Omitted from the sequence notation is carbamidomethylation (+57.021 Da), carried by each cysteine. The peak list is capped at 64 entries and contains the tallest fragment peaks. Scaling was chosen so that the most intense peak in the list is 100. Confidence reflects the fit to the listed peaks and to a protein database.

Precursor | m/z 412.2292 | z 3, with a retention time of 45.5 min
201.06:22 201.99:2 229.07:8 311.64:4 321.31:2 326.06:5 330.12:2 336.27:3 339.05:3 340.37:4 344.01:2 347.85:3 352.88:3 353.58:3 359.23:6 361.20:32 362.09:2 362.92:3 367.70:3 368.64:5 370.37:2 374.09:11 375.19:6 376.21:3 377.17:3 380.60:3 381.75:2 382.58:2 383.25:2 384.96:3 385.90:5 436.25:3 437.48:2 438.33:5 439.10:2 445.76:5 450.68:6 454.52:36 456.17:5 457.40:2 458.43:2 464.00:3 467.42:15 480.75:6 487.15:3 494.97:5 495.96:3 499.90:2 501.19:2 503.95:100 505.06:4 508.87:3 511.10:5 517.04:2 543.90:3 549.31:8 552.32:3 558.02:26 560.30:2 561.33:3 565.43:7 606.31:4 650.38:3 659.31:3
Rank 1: DLVHKRCPPL [confident, 99%]
Modifications: only the fixed ones | Chemical formula: C54H91N17O14S | Theoretical neutral mass: 1233.6652 Da | Mass error: +0.5 ppm | Intensity explained: 39% | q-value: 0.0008 | Protein's organism: Schizosaccharomyces pombe | Precursor neutral mass: 1233.666 Da | Residues whose order the peaks leave open: L2-V3, H4-C7, P8-L10
Fragment ions: y(3) = 326.06 | y(7)++ = 454.52 | y(9)+++ = 374.09 | a(2) = 201.06 | y(8)++ or b(8)++ = 503.95

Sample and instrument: Taxon: Schizosaccharomyces pombe OY26. Recorded for this sample: strain: oy26; material: whole cell lysate; extract: in-gel digest with AspN. enzyme=Asp-N. The mass spectrometer used was LTQ Orbitrap Elite, with CID as the fragmentation method. Low-resolution MS/MS; allow 0.5 m/z on fragment masses.